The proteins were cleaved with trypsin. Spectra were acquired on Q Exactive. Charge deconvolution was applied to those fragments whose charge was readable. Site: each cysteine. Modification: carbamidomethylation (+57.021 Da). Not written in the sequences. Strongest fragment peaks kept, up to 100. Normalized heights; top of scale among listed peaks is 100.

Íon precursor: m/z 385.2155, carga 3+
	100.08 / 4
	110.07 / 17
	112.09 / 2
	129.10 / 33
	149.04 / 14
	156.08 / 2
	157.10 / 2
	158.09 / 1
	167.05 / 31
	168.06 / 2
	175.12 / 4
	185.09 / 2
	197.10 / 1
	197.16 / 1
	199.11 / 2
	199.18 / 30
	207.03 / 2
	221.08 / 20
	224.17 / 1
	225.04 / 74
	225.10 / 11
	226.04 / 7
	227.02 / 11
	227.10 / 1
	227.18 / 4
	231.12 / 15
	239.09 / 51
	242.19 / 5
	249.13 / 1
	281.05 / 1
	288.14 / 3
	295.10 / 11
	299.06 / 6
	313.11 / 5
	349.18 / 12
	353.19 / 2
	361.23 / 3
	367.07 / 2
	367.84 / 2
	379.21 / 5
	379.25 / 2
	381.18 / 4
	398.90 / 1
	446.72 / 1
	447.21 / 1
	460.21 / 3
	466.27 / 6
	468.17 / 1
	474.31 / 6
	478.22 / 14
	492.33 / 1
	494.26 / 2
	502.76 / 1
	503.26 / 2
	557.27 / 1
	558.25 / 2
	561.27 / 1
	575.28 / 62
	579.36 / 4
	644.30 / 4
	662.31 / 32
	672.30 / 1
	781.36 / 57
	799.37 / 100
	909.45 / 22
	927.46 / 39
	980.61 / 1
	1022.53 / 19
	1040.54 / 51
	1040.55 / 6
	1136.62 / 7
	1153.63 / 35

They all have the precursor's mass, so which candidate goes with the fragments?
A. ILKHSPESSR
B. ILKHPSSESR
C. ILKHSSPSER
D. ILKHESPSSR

Which one? A, ILKHSPESSR.

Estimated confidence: near certain, 99%
Annotated peaks:
110.07,immonium H
112.09,immonium R-NH3
157.10,int. SP-CO
158.09,y1-NH3
175.12,y1
185.09,int. SP
197.10,int. HS-CO
199.11,int. PE-CO
199.18,a2
225.10,int. HS
227.10,int. PE
227.18,b2
242.19,int. LK
288.14,y5(2+)
349.18,y3
353.19,int. KHS
460.21,y4-H2O
466.27,int. LKHS
474.31,b4-H2O
478.22,y4
492.33,b4
557.27,y5-H2O
558.25,y5-NH3
575.28,y5
579.36,b5
644.30,y6-H2O
662.31,y6
781.36,y7-H2O
799.37,y7
909.45,y8-H2O
927.46,y8
1022.53,y9-H2O
1040.55,y9
1153.63,prec